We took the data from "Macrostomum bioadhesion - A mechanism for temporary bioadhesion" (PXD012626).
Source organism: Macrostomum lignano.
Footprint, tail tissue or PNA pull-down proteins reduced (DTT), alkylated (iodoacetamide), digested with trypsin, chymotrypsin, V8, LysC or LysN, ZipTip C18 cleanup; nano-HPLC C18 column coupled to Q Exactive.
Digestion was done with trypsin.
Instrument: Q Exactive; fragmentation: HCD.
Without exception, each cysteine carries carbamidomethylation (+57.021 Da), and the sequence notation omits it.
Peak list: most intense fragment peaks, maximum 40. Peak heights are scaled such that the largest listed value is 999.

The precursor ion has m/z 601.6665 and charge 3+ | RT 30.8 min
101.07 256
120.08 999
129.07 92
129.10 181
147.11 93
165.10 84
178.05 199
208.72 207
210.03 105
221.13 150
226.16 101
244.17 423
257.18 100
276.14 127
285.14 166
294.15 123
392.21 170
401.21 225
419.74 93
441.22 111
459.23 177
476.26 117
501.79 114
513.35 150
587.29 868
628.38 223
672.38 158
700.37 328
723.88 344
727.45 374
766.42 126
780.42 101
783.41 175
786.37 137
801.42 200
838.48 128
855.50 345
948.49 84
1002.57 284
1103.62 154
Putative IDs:
  RGGSTQLTFQVDRLPK (confidence 0.99)
Modified residues: none
Monoisotopic mass: 1801.9799 Da
Mass error: -1.2 ppm
Backbone bonds with an ion: 11 of 15
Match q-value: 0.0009
Precursor neutral mass: 1801.978 Da
Fragment ions: 147.11 y1, 244.17 y2, 513.35 y4, 257.18 y4^2+, 628.38 y5, 727.45 y6, 855.50 y7, 1002.57 y8, 501.79 y8^2+, 1103.62 y9, 459.23 b5, 587.29 b6, 294.15 b6^2+, 700.37 b7, 801.42 b8, 401.21 b8^2+, 948.49 b9, 723.88 b13^2+, 780.42 b14^2+, 129.10 y1-H2O, 226.16 y2-H2O, 838.48 y7-NH3, 419.74 y7-NH3^2+, 441.22 b5-H2O, 285.14 b6-H2O^2+, 783.41 b8-H2O, 392.21 b8-H2O^2+, 672.38 a7, 276.14 int FQ, 101.07 Q immonium, 120.08 F immonium